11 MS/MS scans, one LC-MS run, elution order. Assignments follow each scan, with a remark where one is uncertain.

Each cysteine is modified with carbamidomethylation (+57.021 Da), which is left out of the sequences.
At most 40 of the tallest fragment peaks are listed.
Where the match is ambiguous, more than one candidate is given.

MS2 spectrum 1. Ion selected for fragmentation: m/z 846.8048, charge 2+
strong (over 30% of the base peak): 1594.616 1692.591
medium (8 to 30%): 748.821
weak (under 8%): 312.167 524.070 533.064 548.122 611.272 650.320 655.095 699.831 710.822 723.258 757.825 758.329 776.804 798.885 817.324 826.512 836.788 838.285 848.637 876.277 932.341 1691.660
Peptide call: Y[Phospho]EM[Oxidation]LQDNVEGY[Phospho]R, 0.60 / none of these, 0.40
What each peak is: 817.324 [y6], 838.285 [parent-NH3^2+], 876.277 [b6], 932.341 [y7], 1692.591 [parent]

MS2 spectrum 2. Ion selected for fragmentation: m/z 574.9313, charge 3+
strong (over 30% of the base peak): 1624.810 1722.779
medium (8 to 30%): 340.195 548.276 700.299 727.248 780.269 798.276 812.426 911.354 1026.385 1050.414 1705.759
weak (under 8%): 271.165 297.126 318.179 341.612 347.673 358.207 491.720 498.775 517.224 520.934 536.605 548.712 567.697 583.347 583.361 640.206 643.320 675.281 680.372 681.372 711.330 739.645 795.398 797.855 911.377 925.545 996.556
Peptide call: RNS[Phospho]SDSAIDNPKPNK, 0.85 / RNSS[Phospho]DSAIDNPKPNK, 0.10
The doubt is over which residue is modified.
What each peak is (top candidate): 340.195 [y3-H2O], 358.207 [y3], 498.775 [y9^2+], 640.206 [b5], 643.320 [y12^2+], 680.372 [y6-NH3], 700.299 [b7-H3PO4], 780.269 [b7-H2O], 795.398 [y7-NH3], 798.276 [b7], 812.426 [y7], 911.354 [b8], 1026.385 [b9], 1722.779 [parent]

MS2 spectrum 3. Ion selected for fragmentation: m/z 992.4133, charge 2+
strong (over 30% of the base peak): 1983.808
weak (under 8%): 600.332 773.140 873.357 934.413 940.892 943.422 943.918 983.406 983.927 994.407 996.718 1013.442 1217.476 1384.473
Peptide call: THCVGDSQSSASS[Phospho]PPATSK, 0.50 / none of these, 0.50
What each peak is: 600.332 [y6], 873.357 [y17^2+], 943.422 [parent-H3PO4^2+], 983.406 [parent-H2O^2+], 994.407 [y10-H2O], 1217.476 [b12], 1384.473 [b13], 1983.808 [parent]

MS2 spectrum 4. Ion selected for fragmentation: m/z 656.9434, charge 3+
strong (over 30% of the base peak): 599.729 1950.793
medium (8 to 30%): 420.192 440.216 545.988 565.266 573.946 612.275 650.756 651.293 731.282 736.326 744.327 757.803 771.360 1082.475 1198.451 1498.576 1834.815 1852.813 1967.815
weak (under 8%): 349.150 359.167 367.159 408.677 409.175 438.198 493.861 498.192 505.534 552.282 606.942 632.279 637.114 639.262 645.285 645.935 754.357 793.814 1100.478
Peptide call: QPASAQSTPSTT[Phospho]PHSS[Phospho]PK, 0.30 / QPASAQSTPSTT[Phospho]PHS[Phospho]SPK, 0.10 / QPASAQSTPS[Phospho]TTPHSS[Phospho]PK, 0.05 / QPASAQSTPST[Phospho]TPHSS[Phospho]PK, 0.05 / none of these, 0.50
The doubt is over which residue is modified.
What each peak is (top candidate): 367.159 [b4-NH3], 438.198 [b5-NH3], 498.192 [y4], 565.266 [b6-H2O], 599.729 [y10^2+], 736.326 [b14^2+], 744.327 [y14-H3PO4^2+], 757.803 [y13^2+], 771.360 [b8], 1100.478 [y10-H3PO4], 1198.451 [y10]

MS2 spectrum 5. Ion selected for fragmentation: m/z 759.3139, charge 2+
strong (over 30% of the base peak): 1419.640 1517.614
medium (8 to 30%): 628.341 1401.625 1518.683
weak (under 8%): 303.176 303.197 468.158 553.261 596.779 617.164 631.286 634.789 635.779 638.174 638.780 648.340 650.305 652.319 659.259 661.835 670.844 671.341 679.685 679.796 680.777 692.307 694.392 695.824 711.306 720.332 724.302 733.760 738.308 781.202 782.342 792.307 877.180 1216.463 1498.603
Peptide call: ASS[Phospho]SGPRS[Phospho]PLDQR, 0.80 / AS[Phospho]SSGPRS[Phospho]PLDQR, 0.05 / none of these, 0.15
The doubt is over which residue is modified.
What each peak is (top candidate): 303.176 [y2], 553.261 [y9^2+], 596.779 [y10^2+], 628.341 [y5], 631.286 [y11-H3PO4^2+], 792.307 [b8-H3PO4], 1517.614 [parent]

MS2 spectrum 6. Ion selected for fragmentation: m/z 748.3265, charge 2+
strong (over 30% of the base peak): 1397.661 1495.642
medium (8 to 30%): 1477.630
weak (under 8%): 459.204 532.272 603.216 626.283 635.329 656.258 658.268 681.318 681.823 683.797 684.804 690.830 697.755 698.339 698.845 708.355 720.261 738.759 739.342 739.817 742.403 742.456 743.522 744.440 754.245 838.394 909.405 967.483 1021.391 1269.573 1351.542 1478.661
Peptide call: ERGDES[Phospho]PLGAEGAK, 0.90
What each peak is: 532.272 [y6], 626.283 [b13-H3PO4^2+], 656.258 [b6-H3PO4], 683.797 [y13^2+], 739.817 [parent-NH3^2+], 742.403 [y8], 754.245 [b6], 909.405 [y9], 1021.391 [b9], 1495.642 [parent]

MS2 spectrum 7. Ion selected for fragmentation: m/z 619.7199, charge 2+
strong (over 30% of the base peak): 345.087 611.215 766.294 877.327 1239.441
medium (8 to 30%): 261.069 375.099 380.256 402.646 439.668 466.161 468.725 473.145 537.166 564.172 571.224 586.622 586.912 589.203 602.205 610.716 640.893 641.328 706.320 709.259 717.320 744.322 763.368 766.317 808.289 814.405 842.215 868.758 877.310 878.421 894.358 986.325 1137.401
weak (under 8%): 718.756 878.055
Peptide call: TY[Phospho]QGSY[Phospho]GFR, 0.95
What each peak is: 345.087 [b2], 473.145 [b3], 610.716 [parent-H2O^2+], 611.215 [parent-NH3^2+], 766.294 [y6], 842.215 [b6-H2O], 877.327 [y7-NH3], 894.358 [y7], 1137.401 [y8]

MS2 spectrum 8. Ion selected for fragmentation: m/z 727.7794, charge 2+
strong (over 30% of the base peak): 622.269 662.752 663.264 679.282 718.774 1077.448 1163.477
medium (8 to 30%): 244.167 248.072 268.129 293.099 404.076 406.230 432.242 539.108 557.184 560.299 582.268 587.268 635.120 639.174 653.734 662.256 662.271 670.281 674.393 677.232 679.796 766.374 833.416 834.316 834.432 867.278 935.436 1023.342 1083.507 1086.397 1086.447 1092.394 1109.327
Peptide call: MCSY[Phospho]CLQTSPK, 0.75 / MCS[Phospho]YCLQTSPK, 0.20
The doubt is over which residue is modified.
What each peak is (top candidate): 244.167 [y2], 432.242 [y4], 560.299 [y5], 653.734 [y10-NH3^2+], 662.256 [y10^2+], 718.774 [parent-H2O^2+], 833.416 [y7], 1163.477 [y9]

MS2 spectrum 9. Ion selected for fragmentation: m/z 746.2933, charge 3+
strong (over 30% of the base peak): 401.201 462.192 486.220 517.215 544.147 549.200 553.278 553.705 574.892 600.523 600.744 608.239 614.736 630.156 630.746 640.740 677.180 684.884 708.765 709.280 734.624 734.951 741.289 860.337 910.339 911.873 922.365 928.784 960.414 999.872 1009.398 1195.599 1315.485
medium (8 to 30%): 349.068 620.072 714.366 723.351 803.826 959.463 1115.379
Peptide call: DSTSQHDDDNISTTS[Phospho]GFSSR, 0.55 / DSTSQHDDDNISTT[Phospho]SGFSSR, 0.25 / none of these, 0.20
The doubt is over which residue is modified.
What each peak is (top candidate): 549.200 [b10-H2O^2+], 553.278 [y5], 614.736 [b11^2+], 723.351 [y7-H3PO4], 922.365 [y8], 1009.398 [y9], 1115.379 [b10], 1315.485 [b12]

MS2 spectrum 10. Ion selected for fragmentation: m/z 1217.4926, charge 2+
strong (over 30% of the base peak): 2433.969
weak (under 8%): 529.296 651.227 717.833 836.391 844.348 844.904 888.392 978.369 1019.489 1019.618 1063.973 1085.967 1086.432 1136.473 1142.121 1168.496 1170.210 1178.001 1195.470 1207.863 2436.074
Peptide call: no reliable match

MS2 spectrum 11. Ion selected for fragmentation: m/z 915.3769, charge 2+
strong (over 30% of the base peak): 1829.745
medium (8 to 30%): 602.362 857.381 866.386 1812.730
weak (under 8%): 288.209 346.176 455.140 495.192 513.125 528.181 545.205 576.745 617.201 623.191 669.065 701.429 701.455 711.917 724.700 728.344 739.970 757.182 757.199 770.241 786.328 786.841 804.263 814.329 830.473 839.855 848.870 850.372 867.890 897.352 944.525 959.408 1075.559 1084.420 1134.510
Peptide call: EESS[Phospho]EDENEVSNILR, 0.75 / EES[Phospho]SEDENEVSNILR, 0.25
The doubt is over which residue is modified.
What each peak is (top candidate): 513.125 [b4], 602.362 [y5], 701.429 [y6], 757.199 [b6], 786.328 [y13^2+], 830.473 [y7], 866.386 [parent-H3PO4^2+], 944.525 [y8], 1829.745 [parent]

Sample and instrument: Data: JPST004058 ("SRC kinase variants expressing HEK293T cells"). Sample: Homo sapiens. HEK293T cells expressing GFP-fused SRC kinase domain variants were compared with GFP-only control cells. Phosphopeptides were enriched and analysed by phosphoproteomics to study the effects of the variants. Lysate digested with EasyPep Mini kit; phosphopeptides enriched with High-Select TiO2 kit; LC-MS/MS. Sample conditions: strain: HEK293T; material: cell lysate; extract: TiO2 phosphopeptide enrichment. For digestion, trypsin was used.